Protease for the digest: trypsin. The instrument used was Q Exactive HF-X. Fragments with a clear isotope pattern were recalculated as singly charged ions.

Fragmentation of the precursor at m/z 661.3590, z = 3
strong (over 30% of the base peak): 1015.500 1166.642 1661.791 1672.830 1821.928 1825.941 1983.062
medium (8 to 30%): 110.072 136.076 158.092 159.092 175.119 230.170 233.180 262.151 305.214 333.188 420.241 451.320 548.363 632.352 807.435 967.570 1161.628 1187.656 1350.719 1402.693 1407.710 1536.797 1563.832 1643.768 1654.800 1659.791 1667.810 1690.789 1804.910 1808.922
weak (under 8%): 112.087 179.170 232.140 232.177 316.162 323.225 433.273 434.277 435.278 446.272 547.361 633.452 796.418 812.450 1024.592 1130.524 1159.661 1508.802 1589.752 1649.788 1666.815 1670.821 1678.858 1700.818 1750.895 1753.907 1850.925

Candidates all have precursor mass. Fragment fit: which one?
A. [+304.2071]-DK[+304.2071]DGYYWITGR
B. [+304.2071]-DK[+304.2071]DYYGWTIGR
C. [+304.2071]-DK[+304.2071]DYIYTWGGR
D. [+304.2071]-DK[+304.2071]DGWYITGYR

A, which is [+304.2071]-DK[+304.2071]DGYYWITGR. In terms of matched b and y ions, the counts are 13 for A, 11 for B, 7 for C and 6 for D.

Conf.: near certain, 99%
Peak annotations: y8 1015.50, b6 1350.72, y1 175.12, immonium W 159.09, b3 967.57, b5 1187.66, b1 420.24, immonium Y 136.08, b7 1536.80, cleaved tag 305.21, y5 632.35, y1-NH3 158.09, y3 333.19, a7 1508.80, y4 446.27, y9 1130.52, y3-NH3 316.16, b4 1024.59, a5 1159.66, y2 232.14, immonium R-NH3 112.09